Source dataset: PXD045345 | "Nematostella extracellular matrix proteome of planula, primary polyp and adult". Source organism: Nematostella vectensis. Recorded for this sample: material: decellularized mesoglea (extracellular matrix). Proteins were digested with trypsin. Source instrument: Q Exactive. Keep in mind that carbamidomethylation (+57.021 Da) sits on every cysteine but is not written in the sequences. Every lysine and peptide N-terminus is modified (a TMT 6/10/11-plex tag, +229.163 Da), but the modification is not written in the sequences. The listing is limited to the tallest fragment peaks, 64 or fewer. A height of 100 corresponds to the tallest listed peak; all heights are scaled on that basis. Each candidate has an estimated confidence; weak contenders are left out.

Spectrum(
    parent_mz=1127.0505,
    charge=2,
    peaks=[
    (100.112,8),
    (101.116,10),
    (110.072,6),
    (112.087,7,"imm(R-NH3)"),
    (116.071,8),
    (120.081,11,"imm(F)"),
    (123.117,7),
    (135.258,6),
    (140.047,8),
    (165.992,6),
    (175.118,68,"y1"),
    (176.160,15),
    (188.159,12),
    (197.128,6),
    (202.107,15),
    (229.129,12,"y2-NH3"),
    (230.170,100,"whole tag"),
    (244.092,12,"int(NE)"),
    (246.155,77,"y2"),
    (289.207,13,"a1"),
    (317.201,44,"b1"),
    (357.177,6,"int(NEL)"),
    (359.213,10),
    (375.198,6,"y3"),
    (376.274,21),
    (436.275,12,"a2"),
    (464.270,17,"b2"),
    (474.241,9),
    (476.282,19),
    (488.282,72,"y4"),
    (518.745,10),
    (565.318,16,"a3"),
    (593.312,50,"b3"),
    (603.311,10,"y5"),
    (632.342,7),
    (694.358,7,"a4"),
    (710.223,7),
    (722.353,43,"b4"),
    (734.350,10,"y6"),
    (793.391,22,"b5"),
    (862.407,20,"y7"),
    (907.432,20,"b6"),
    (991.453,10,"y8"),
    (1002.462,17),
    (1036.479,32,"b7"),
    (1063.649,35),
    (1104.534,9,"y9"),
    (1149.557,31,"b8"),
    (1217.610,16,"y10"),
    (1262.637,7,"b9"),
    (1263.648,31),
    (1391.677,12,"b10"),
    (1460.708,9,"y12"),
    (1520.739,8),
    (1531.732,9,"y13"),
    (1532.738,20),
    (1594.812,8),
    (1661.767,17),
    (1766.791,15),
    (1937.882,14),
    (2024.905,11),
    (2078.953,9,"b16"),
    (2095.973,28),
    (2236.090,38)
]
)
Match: SFEEANELLEQMDLEAR
P(correct): 99%
Chemical formula: C93[13C]4H154N23[15N]O35S; Theoretical neutral mass: 2252.0834 Da; Mass error: +1.4 ppm; Protein match: Vesicle transport through interaction with t-SNAREs homolog 1A (NEMVEDRAFT_v1g132347, A7SUK0); Organism: Nematostella vectensis; Observed mass: 2252.086 Da